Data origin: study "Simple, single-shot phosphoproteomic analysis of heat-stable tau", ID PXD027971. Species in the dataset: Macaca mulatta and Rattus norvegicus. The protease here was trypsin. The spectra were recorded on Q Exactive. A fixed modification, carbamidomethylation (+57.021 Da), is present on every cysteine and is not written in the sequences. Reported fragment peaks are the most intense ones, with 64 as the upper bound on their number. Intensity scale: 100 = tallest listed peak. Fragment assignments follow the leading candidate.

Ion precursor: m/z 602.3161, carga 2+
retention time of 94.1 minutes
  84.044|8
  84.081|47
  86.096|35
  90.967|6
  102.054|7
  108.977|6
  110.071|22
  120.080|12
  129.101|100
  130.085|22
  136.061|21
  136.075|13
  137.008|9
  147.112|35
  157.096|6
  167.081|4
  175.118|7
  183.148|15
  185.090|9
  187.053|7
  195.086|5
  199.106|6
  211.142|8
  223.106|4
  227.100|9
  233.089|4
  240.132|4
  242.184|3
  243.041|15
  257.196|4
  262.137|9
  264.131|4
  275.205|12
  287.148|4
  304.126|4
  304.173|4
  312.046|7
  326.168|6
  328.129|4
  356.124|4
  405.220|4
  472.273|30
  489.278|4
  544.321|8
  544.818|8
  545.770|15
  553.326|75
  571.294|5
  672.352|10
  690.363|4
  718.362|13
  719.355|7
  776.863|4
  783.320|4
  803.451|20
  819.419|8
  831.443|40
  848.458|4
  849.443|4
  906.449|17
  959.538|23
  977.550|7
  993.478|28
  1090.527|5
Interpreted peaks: y1 +K = 147.112 | y2 +D = 262.137 | y4 +PL = 472.273 | y6 +AE = 672.352 | y7 +F = 819.419 | y8 +S = 906.449 | y9 +S = 993.478 | y10 +P = 1090.527 | y10(2+) = 545.770 | b2 +LP = 211.142 | y1-18 = 129.101 | y1-17 = 130.085 | a2 = 183.148 | int(PLD) = 326.168 | immonium E-18 = 84.044 | immonium K-17 = 84.081 | immonium L/I = 86.096 | immonium E = 102.054 | immonium F = 120.080
Peptide call: LPSSFAEPLDK
Conf.: near certain, 99%
Calculated mass: 1202.6183 Da
Mass error: -0.5 ppm
Share of listed intensity explained: 49%
Cleavages seen: 8 of 10
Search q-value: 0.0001
Protein's organism: Rattus norvegicus
Observed mass: 1202.618 Da
Residues the ladder does not order: A6-E7, P8-L9